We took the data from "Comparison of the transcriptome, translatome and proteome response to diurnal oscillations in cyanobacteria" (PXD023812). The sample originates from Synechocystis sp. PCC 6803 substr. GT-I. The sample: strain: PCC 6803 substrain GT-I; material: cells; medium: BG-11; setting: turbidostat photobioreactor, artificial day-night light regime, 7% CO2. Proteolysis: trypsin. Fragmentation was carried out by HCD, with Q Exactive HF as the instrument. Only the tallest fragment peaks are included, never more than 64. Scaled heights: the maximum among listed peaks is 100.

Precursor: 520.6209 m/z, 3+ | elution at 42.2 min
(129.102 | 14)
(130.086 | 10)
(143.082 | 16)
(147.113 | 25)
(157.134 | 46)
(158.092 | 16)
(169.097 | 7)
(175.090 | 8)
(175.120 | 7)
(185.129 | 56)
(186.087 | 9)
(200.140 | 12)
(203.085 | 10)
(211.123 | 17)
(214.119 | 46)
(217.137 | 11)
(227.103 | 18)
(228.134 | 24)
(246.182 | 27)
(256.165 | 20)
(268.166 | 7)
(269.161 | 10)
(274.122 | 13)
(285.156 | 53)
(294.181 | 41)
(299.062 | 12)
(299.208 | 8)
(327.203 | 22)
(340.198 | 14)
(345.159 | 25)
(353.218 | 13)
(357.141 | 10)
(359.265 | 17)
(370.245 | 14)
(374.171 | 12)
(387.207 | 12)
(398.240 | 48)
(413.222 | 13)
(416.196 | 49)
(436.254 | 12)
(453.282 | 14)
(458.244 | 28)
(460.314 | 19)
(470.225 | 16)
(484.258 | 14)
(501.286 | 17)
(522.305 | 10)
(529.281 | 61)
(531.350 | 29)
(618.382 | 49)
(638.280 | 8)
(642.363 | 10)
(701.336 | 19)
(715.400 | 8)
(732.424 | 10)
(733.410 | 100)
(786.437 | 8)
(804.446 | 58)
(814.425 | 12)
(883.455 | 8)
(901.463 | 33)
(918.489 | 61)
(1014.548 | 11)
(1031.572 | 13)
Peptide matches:
- IAAAAMINAN[Deamidated]SATIVK (99%)
Modified residues: deamidation on N10
Calculated mass: 1558.8389 Da
Precursor error: +1.3 ppm
Share of listed intensity explained: 72%
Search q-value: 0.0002
Protein match: Allophycocyanin subunit beta-18 (apcF, P74551)
Protein positions: 38-53
Species: Synechocystis sp.
Precursor neutral mass: 1558.841 Da
Residues whose order the peaks leave open: I1-A2
Annotated peaks: y1-H2O at 129.102 | y1-NH3 at 130.086 | internal AA at 143.082 | y1 at 147.113 | a2 at 157.134 | internal NA-CO at 158.092 | internal AM-CO at 175.090 | b2 at 185.129 | internal NA at 186.087 | internal IN-CO at 200.140 | internal AM at 203.085 | internal AAA at 214.119 | internal IN at 228.134 | y2 at 246.182 | b3 at 256.165 | internal AAM at 274.122 | internal AAAA at 285.156 | a4 at 299.208 | b4 at 327.203 | internal AAAM at 345.159 | y3 at 359.265 | a5 at 370.245 | internal AAMI at 387.207 | b5 at 398.240 | y4 at 460.314 | a6 at 501.286 | b6 at 529.281 | y5 at 531.350 | y6 at 618.382 | b7 at 642.363 | y7-H2O at 715.400 | y7 at 733.410 | y8-H2O at 786.437 | y8 at 804.446 | y9-NH3 at 901.463 | y9 at 918.489 | y10-NH3 at 1014.548 | y10 at 1031.572